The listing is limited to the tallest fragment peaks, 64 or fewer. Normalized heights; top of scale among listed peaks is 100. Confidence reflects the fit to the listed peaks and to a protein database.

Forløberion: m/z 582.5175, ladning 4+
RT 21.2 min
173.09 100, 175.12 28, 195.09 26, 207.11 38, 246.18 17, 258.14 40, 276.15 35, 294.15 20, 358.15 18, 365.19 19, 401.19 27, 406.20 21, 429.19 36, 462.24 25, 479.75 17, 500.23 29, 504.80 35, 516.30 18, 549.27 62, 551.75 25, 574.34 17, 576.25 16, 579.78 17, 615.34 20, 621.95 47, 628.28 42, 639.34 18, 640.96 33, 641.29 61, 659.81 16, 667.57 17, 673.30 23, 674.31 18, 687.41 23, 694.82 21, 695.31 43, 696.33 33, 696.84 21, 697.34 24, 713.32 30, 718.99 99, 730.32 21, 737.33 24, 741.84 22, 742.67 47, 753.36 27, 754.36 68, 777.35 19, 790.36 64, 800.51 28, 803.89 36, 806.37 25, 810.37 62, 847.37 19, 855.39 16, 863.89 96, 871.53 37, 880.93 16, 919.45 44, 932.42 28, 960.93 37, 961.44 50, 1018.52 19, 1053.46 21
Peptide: TAAYGHFGRTPDNEGGFSWEK (confidence 0.99)
PTMs: none; Mass error: +0.3 ppm; Bond coverage: 15 of 20; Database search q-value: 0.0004; Order taken from the database: G8-D12, E20-K21
Fragment annotation:
m/z 276.15: y2
m/z 462.24: y3
m/z 549.27: y4
m/z 696.33: y5
m/z 753.36: y6
m/z 810.37: y7
m/z 1053.46: y9
m/z 790.36: y14^2
m/z 863.89: y15^2
m/z 932.42: y16^2
m/z 621.95: y16^3
m/z 960.93: y17^2
m/z 640.96: y17^3
m/z 695.31: y18^3
m/z 718.99: y19^3
m/z 742.67: y20^3
m/z 173.09: b2
m/z 694.82: b13^2
m/z 258.14: y2-H2O
m/z 855.39: y15-NH3^2
m/z 195.09: int(GH)
m/z 358.15: int(YGH)
m/z 429.19: int(AYGH)
m/z 641.29: y17^3 isotope
m/z 961.44: y17^2 isotope

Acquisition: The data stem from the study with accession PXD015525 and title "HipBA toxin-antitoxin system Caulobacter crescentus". Sample from Caulobacter vibrioides NA1000. Sample conditions: strain: NA1000; material: cells; genotype: wild type; time: exponential phase; medium: PYE; extract: SCX fraction, IMAC phosphopeptide enrichment. The digest was prepared with trypsin. Instrument used: Q Exactive. Fragmentation used: HCD.